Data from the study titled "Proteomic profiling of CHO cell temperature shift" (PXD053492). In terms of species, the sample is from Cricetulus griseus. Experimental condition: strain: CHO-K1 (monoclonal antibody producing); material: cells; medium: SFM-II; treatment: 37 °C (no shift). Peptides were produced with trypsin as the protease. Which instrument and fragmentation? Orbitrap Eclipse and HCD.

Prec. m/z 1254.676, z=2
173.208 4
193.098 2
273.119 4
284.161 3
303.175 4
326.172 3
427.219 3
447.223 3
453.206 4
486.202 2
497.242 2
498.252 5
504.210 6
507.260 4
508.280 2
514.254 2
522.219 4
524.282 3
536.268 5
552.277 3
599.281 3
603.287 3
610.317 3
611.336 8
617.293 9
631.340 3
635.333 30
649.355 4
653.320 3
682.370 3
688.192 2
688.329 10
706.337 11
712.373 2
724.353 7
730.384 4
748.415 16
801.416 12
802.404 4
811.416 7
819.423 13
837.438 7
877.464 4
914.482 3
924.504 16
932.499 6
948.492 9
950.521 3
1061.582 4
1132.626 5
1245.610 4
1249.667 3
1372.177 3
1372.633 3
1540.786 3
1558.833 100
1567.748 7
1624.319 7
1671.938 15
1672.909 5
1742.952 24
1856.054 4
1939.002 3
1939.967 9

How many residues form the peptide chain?
The peptide is 23 residues long.

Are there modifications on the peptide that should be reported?
No modification to report.

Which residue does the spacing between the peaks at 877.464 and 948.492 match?
A difference of 71.028 is observed; it matches alanine (A), residue mass 71.037.

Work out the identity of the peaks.
635.33 → y5+
748.42 → y6+
877.46 → y7+
948.49 → y8+
1061.58 → y9+
1132.63 → y10+
631.34 → y11++
1558.83 → y14+
1671.94 → y15+
1742.95 → y16+
1856.05 → y17+
552.28 → b5+
653.32 → b6+
837.44 → b8+
950.52 → b9+
284.16 → b3-H2O+
447.22 → b4-H2O+
819.42 → b8-H2O+
932.50 → b9-H2O+
326.17 → int PLD
427.22 → int PSLE
611.34 → int PSLEAI

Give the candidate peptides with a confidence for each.
ISTYSTIAIPSLEAIAELPLDYK [0.99]

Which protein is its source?
5'-nucleotidase domain-containing protein 1 (Nt5dc1, A0A8C2MJB2), residues 404 to 426 (not unique: other genes encoding it, 1).